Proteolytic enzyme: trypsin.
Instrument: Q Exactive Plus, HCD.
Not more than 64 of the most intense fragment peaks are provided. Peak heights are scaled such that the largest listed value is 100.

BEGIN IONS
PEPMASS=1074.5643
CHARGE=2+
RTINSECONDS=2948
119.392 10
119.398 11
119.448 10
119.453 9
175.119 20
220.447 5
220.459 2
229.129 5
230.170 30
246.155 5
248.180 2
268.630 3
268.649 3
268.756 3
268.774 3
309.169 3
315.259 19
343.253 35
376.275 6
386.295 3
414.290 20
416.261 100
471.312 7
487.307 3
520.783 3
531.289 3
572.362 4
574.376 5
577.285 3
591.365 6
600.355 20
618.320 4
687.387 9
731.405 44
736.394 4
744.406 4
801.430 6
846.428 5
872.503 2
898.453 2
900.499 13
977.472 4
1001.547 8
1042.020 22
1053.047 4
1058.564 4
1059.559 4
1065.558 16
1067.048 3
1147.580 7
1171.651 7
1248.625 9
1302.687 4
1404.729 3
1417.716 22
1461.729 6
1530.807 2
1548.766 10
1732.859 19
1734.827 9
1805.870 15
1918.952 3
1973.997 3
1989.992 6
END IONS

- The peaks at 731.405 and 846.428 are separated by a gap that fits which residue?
  Gap 115.023: aspartate (D), residue mass 115.027.

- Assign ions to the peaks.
  y1	175.119
y2-NH3	229.129
intact tag	230.170
y2	246.155
a1	315.259
b1	343.253
a2	386.295
b2	414.290
y4	416.261
b3	471.312
y5	531.289
a4	572.362
b4	600.355
y6	618.320
b5	687.387
y7	731.405
b6	744.406
b7	801.430
y8	846.428
a8	872.503
b8	900.499
y9	977.472
b9	1001.547
b10	1058.564
b10 isotope	1059.559
prec-H2O++	1065.558
y11	1147.580
b11	1171.651
y12	1248.625
b12	1302.687
b13	1417.716
y15	1461.729
b14	1530.807
y16	1548.766
b16	1732.859
y18	1734.827
y19	1805.870
b19	1973.997

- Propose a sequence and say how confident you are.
  [TMT6plex]-IAGESGGVTGLMDLSDGIAR 99%

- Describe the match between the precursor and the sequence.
  The expected m/z is 1074.5620, making the error +2.1 ppm.

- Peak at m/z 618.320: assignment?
  Assignment for m/z 618.320: y6, i.e. the last 6 residues (SDGIAR), charge 1+.

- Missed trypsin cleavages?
  The peptide contains none.